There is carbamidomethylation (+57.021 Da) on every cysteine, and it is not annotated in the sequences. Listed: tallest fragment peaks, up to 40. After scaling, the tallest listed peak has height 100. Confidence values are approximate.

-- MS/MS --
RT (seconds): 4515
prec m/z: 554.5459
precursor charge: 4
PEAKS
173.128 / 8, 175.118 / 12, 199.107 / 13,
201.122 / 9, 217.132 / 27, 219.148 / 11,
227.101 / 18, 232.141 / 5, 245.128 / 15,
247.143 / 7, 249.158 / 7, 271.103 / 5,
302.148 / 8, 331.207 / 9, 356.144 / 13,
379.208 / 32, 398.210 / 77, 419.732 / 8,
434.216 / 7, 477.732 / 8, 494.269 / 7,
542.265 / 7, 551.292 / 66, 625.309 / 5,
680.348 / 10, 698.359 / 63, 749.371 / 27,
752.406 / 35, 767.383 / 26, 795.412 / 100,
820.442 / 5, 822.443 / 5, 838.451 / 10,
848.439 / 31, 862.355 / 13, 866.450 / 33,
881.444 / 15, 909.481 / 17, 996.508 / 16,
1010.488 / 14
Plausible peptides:
- YLLKPLIGAYESPCQLHGR: about even, 60%
Neutral mass: 2214.154 Da
Peak assignments: y1+ at 175.118 | y2+ at 232.141 | y7++ at 434.216 | y8++ at 477.732 | a2+ at 249.158
Further peaks fit a co-eluting peptide: IQHPFGSVPFGYGVR, charge 3, m/z 554.29; its peaks: y3+ at 331.207 | b3+ at 379.208 | y4+ at 494.269 | y5+ at 551.292 | b6+ at 680.348 | y6+ at 698.359 | b7+ at 767.383 | y7+ at 795.412 | b8+ at 866.450

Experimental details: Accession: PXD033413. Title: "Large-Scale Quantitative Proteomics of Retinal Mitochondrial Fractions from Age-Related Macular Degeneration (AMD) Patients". The material is from Homo sapiens. Sample conditions: material: retinal pigment epithelium, organelle-enriched fraction; clinical group: early AMD (Minnesota Grading System stage 2). The protease used was trypsin. Data were collected on Orbitrap Fusion Lumos.